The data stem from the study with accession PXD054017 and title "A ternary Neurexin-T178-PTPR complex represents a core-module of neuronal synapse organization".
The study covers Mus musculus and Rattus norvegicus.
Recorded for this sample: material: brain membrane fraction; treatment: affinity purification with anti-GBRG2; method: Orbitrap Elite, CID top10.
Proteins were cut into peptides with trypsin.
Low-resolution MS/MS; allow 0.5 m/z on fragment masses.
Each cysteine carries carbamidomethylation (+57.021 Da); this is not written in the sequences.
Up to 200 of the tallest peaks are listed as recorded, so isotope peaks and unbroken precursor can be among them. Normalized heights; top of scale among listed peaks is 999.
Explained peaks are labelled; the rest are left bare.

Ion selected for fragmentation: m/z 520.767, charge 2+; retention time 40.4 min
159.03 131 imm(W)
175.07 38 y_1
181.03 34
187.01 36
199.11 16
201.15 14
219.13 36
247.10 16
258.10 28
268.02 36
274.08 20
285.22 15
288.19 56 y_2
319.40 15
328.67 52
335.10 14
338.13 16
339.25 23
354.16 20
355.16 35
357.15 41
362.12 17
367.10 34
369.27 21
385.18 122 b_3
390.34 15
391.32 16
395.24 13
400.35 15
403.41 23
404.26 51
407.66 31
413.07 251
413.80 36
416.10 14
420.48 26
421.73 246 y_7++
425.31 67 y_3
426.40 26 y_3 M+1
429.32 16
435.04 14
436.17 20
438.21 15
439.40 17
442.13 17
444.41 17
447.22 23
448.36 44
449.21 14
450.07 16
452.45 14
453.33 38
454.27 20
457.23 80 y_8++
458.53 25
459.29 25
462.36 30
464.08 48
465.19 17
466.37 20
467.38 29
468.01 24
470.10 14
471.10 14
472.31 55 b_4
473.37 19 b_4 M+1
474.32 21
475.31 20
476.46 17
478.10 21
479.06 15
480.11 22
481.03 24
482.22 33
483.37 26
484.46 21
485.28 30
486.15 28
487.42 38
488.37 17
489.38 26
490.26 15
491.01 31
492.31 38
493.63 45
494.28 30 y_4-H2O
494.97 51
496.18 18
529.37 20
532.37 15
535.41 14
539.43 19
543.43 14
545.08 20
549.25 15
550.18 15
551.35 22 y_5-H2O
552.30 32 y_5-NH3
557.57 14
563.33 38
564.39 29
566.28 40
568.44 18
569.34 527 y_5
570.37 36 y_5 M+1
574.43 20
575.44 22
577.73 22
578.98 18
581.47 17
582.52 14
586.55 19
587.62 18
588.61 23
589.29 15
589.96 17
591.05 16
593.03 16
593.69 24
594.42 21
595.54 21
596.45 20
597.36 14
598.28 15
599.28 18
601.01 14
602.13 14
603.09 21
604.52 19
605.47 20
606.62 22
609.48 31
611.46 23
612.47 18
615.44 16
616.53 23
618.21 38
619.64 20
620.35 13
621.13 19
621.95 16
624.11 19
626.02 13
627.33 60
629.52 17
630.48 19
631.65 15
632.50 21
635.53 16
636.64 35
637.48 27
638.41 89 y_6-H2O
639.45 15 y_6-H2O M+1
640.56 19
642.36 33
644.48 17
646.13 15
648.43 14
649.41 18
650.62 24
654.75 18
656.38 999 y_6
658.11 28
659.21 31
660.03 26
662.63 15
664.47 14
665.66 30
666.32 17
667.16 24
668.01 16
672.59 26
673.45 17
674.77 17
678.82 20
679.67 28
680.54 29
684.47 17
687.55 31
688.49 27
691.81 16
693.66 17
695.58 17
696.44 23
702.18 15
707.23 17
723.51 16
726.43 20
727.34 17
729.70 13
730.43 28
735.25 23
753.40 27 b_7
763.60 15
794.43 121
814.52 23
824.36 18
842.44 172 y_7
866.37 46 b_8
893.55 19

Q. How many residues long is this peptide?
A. A total of 9 residues.

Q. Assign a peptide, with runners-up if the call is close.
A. (fo)-VAWSGSHIR
Match confidence: 90%
Alternatives: -